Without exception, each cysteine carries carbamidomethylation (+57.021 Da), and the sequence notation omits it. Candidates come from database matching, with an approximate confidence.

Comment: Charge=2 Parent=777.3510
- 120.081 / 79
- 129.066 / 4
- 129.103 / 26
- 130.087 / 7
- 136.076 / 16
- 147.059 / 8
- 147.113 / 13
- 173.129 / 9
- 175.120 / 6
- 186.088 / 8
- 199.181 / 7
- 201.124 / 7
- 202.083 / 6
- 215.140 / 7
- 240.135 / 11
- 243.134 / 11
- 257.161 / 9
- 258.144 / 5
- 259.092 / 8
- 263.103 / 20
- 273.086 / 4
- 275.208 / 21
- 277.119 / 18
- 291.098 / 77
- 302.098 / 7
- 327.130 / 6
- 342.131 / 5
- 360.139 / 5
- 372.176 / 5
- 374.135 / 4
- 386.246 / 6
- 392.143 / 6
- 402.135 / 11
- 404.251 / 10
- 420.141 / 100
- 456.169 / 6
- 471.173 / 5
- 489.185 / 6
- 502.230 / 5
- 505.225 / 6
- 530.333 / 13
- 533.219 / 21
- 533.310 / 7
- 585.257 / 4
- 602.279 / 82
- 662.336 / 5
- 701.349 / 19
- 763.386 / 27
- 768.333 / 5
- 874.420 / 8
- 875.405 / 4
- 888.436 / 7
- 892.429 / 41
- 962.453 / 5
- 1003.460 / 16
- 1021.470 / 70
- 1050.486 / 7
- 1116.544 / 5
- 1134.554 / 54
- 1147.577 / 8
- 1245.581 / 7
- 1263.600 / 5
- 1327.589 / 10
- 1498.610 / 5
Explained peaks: 147.113 = y1 +K; 275.208 = y2 +K; 404.251 = y3 +E; 662.336 = y5 +EE; 763.386 = y6 +T; 892.429 = y7 +E; 1021.470 = y8 +E; 1134.554 = y9 +L; 1263.600 = y10 +E; 291.098 = b2 +[+27.9949]-DF; 420.141 = b3 +E; 129.103 = y1-H2O; 130.087 = y1-NH3; 874.420 = y7-H2O; 875.405 = y7-NH3; 1003.460 = y8-H2O; 502.230 = y8-H2O²⁺; 1116.544 = y9-H2O; 1245.581 = y10-H2O; 273.086 = b2-H2O; 263.103 = a2; 392.143 = a3; 215.140 = internal EL-CO; 240.135 = internal EK-H2O; 243.134 = internal EL; 258.144 = internal EK; 259.092 = internal EE; 277.119 = internal FE; 342.131 = internal EET-H2O; 360.139 = internal EET; 372.176 = internal ELE; 489.185 = internal EETE; 120.081 = imm F
ID: [+27.9949]-DFELEETEEEKK 0.85; else other 0.15
Calculated mass: 1552.6781 Da
Precursor mass error: +6.0 ppm
Bond coverage: 9 of 11
Organism: Sordaria macrospora
Precursor neutral mass: 1552.687 Da

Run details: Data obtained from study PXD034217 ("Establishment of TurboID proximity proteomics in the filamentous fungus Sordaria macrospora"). Sample from Sordaria macrospora. Sample conditions: material: mycelium; medium: Sordaria Westergaard's medium with 50 nM biotin and 40 mg/L arginine; time: 4 days growth; treatment: biotin boost 10 µM, 30 min; extract: biotin affinity purification (Strep-Tactin). The proteins were cleaved with trypsin. Mass spectrometer used: Q Exactive HF. Charge deconvolution was applied to those fragments whose charge was readable.